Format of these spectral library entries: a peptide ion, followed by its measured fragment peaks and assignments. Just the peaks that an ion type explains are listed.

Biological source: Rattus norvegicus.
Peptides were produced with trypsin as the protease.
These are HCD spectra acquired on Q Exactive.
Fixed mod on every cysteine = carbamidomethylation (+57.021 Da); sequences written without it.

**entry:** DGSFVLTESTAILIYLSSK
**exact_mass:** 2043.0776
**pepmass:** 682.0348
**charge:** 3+
| peak | Ion m/z | rel_int [%] | assignment |
| ---: | ---: | ---: | ---: |
| 1 | 147.113 | 100 | y1 |
| 2 | 173.056 | 27 | b2 |
| 3 | 199.181 | 26 | int. IL-CO |
| 4 | 227.175 | 23 | int. IL |
| 5 | 234.145 | 23 | y2 |
| 6 | 242.078 | 26 | b3-H2O |
| 7 | 260.087 | 36 | b3 |
| 8 | 277.155 | 21 | int. IY |
| 9 | 321.176 | 62 | y3 |
| 10 | 389.145 | 27 | b4-H2O |
| 11 | 390.238 | 19 | int. LIY |
| 12 | 434.264 | 40 | y4 |
| 13 | 506.225 | 27 | b5 |
| 14 | 597.324 | 94 | y5 |
| 15 | 710.408 | 99 | y6 |
| 16 | 823.490 | 94 | y7 |
| 17 | 936.576 | 38 | y8 |
| 18 | 1007.607 | 19 | y9 |
| 19 | 1090.502 | 19 | b11-H2O |
Certainty: 99%

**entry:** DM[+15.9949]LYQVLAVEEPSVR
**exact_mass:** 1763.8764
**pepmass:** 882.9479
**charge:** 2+
| peak | Ion m/z | rel_int [%] | assignment |
| ---: | ---: | ---: | ---: |
| 1 | 175.119 | 16 | y1 |
| 2 | 263.070 | 100 | b2 |
| 3 | 292.128 | 9 | int. YQ |
| 4 | 312.155 | 5 | b3-CH4SO |
| 5 | 348.157 | 5 | a3 |
| 6 | 376.153 | 68 | b3 |
| 7 | 405.214 | 10 | int. LYQ |
| 8 | 441.247 | 7 | y4-NH3 |
| 9 | 458.272 | 47 | y4 |
| 10 | 511.224 | 10 | a4 |
| 11 | 539.216 | 15 | b4 |
| 12 | 587.318 | 22 | y5 |
| 13 | 667.269 | 9 | b5 |
| 14 | 702.343 | 8 | b6-CH4SO |
| 15 | 716.357 | 44 | y6 |
| 16 | 766.342 | 17 | b6 |
| 17 | 815.426 | 46 | y7 |
| 18 | 886.462 | 75 | y8 |
| 19 | 950.463 | 7 | b8 |
| 20 | 999.547 | 93 | y9 |
| 21 | 1098.614 | 51 | y10 |
| 22 | 1209.642 | 10 | y11-NH3 |
| 23 | 1226.672 | 55 | y11 |
| 24 | 1389.741 | 28 | y12 |
| 25 | 1502.821 | 10 | y13 |
Certainty: 99%

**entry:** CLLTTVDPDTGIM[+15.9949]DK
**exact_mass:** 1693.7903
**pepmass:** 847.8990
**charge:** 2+
| peak | Ion m/z | rel_int [%] | assignment |
| ---: | ---: | ---: | ---: |
| 1 | 147.113 | 6 | y1 |
| 2 | 183.113 | 10 | int. TV-H2O |
| 3 | 201.124 | 4 | int. TV |
| 4 | 215.139 | 6 | int. LT |
| 5 | 246.127 | 100 | a2 |
| 6 | 274.122 | 78 | b2 |
| 7 | 387.206 | 41 | b3 |
| 8 | 409.176 | 12 | y3 |
| 9 | 470.243 | 6 | b4-H2O |
| 10 | 488.252 | 7 | b4 |
| 11 | 571.290 | 6 | b5-H2O |
| 12 | 579.280 | 7 | y5 |
| 13 | 616.329 | 6 | y6-CH4SO |
| 14 | 680.329 | 15 | y6 |
| 15 | 828.411 | 21 | y8-CH4SO |
| 16 | 874.401 | 5 | y8-H2O |
| 17 | 892.408 | 60 | y8 |
| 18 | 943.437 | 12 | y9-CH4SO |
| 19 | 1007.438 | 21 | y9 |
| 20 | 1042.509 | 4 | y10-CH4SO |
| 21 | 1106.506 | 11 | y10 |
| 22 | 1207.549 | 15 | y11 |
| 23 | 1244.595 | 7 | y12-CH4SO |
| 24 | 1308.598 | 22 | y12 |
| 25 | 1421.690 | 11 | y13 |
Certainty: 99%

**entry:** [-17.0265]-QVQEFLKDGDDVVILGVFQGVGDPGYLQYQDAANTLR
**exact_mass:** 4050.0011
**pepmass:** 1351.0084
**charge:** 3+
| peak | Ion m/z | rel_int [%] | assignment |
| ---: | ---: | ---: | ---: |
| 1 | 175.119 | 13 | y1 |
| 2 | 276.134 | 14 | int. FQ |
| 3 | 284.196 | 9 | int. ILG |
| 4 | 318.144 | 9 | int. PGY |
| 5 | 333.156 | 8 | int. FQG |
| 6 | 389.251 | 9 | y3 |
| 7 | 468.207 | 20 | b4 |
| 8 | 503.294 | 11 | y4 |
| 9 | 574.331 | 14 | y5 |
| 10 | 615.276 | 19 | b5 |
| 11 | 645.369 | 20 | y6 |
| 12 | 679.317 | 8 | b12++ |
| 13 | 728.361 | 11 | b6 |
| 14 | 728.850 | 12 | b13++ |
| 15 | 760.390 | 20 | y7 |
| 16 | 785.392 | 9 | b14++ |
| 17 | 805.402 | 23 | y14++ |
| 18 | 888.453 | 18 | y8 |
| 19 | 971.483 | 9 | b8 |
| 20 | 1051.513 | 31 | y9 |
| 21 | 1143.532 | 9 | b10 |
| 22 | 1162.554 | 8 | y10-NH3 |
| 23 | 1179.577 | 27 | y10 |
| 24 | 1258.558 | 20 | b11 |
| 25 | 1292.654 | 32 | y11 |
| 26 | 1357.630 | 19 | b12 |
| 27 | 1455.722 | 8 | y12 |
| 28 | 1456.696 | 36 | b13 |
| 29 | 1569.777 | 20 | b14 |
| 30 | 1609.794 | 100 | y14 |
| 31 | 1724.814 | 9 | y15 |
| 32 | 1781.847 | 38 | y16 |
| 33 | 1838.954 | 8 | b17 |
| 34 | 1937.949 | 17 | y18 |
Certainty: 99%

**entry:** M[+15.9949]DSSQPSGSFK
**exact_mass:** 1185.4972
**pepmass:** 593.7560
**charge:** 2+
| peak | Ion m/z | rel_int [%] | assignment |
| ---: | ---: | ---: | ---: |
| 1 | 147.113 | 16 | y1 |
| 2 | 199.072 | 29 | b2-CH4SO |
| 3 | 263.069 | 62 | b2 |
| 4 | 332.093 | 11 | b3-H2O |
| 5 | 350.101 | 15 | b3 |
| 6 | 525.266 | 12 | y5 |
| 7 | 622.321 | 100 | y6 |
| 8 | 733.357 | 15 | y7-NH3 |
| 9 | 837.415 | 22 | y8 |
| 10 | 924.450 | 29 | y9 |
Certainty: 99%